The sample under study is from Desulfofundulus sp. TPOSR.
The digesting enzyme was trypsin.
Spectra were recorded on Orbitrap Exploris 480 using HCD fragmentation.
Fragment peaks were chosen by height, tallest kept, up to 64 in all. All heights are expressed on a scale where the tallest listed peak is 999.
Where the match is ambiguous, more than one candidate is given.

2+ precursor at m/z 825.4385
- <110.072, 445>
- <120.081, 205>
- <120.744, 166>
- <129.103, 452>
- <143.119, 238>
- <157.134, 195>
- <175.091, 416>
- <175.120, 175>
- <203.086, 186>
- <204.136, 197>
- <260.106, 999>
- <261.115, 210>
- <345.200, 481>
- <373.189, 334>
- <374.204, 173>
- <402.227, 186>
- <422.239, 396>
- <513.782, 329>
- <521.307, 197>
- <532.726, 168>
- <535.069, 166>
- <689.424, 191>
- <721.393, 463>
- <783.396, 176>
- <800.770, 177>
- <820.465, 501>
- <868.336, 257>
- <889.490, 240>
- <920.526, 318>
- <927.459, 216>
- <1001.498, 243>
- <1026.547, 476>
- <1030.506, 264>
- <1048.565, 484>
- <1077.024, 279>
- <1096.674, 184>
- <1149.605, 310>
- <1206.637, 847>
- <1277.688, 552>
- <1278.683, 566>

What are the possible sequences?
AMGLAGTEVVAEVFAGK
How sure: 0.99

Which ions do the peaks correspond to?
120.08,immonium F
129.10,y1-H2O
175.09,a2
203.09,b2
204.14,y2
260.11,b3
373.19,b4
422.24,y4
521.31,y5
721.39,y7
820.47,y8
1048.57,y10
1149.61,y11
1206.64,y12
1277.69,y13
1278.68,y13 isotope